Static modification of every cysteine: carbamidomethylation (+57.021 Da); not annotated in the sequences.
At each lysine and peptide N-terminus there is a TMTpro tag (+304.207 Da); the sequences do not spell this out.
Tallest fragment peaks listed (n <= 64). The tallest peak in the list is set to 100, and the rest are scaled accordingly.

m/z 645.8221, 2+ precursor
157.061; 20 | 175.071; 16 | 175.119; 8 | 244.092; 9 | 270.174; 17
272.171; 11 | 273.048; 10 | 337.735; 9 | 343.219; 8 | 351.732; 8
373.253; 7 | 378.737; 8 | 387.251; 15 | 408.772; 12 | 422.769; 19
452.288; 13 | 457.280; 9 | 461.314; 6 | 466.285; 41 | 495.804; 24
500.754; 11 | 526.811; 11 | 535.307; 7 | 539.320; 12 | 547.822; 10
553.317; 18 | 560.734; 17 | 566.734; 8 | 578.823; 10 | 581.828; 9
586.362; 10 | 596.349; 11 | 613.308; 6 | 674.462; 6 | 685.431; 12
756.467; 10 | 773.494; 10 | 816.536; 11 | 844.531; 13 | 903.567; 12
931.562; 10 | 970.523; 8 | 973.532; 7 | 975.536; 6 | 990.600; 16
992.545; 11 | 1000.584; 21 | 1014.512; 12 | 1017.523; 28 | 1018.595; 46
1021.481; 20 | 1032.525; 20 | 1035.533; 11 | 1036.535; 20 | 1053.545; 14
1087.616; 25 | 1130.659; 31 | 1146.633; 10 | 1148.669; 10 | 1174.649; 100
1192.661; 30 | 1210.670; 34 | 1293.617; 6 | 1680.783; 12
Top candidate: RAAVAASSSS(+79.97), probability 0.55; alternatively RAAVAASSS(+79.97)S, probability 0.40
Protein: Large ribosomal subunit protein eL37 (Rpl37, Q9D823); Taxon: Mus musculus; Neutral mass: 1289.630 Da
Ion assignments (best match): 1018.595 b8 | 466.285 b7^2 | 1087.616 b9-H2O | 1000.584 b8-H2O | 422.769 b6^2 | 553.317 b9^2 | 175.071 y2-H3PO4 | 990.600 a8 | 387.251 b5^2 | 844.531 b6 | 685.431 b4-NH3 | 903.567 a7 | 816.536 a6 | 773.494 b5 | 756.467 b5-NH3 | 273.048 y2 | 931.562 b7 | 586.362 b3-NH3 | 457.280 b7-H2O^2 | 378.737 b5-NH3^2 | 461.314 b1

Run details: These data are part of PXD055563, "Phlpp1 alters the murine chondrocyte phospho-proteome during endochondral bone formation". Organism of origin: Mus musculus. Conditions of this sample: material: chondrocytes; extract: phosphopeptide enriched (Fe-NTA); fraction: 04. Enzyme: trypsin. Instrument = Orbitrap Fusion Lumos.